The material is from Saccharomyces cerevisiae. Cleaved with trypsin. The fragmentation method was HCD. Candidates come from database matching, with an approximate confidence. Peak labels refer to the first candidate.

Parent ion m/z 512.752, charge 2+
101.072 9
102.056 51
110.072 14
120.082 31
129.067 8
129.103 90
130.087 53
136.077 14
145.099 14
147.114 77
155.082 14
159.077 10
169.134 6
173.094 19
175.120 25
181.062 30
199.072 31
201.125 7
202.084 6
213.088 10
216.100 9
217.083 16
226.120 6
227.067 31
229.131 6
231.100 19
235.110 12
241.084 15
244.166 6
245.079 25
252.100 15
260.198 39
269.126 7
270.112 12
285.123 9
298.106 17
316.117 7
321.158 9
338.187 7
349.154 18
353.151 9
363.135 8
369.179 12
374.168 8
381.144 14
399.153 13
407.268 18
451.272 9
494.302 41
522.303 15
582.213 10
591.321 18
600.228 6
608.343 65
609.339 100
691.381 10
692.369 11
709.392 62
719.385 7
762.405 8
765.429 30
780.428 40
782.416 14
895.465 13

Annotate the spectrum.
y1 +K = 147.114; y2 +L = 260.198; y3 +F = 407.268; y4 +S = 494.302; y5 +N = 608.343; y6 +T = 709.392; y7 +A = 780.428; y8 +D = 895.465; b2 +ED = 245.079; b3 +A = 316.117; y1-18 = 129.103; y1-17 = 130.087; y5-17 = 591.321; y6-18 = 691.381; y6-17 = 692.369; b2-18 = 227.067; b3-18 = 298.106; b4-18 = 399.153; b6-18 = 600.228; a1 = 102.056; a2 = 217.083; AT-28 internal = 145.099; AT-18 internal = 155.082; AT internal = 173.094; NS internal = 202.084; TN internal = 216.100; SF internal = 235.110; NSF internal = 349.154; ATNS internal = 374.168; Imm-F = 120.082

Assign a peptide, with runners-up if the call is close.
EDATNSFLK (0.99)
Another precursor seems to contribute: EEGVSALYR (2+, m/z 512.26): y1 = 175.120; y2 = 338.187; y3 = 451.272; y4 = 522.303; y5 = 609.339; y7 = 765.429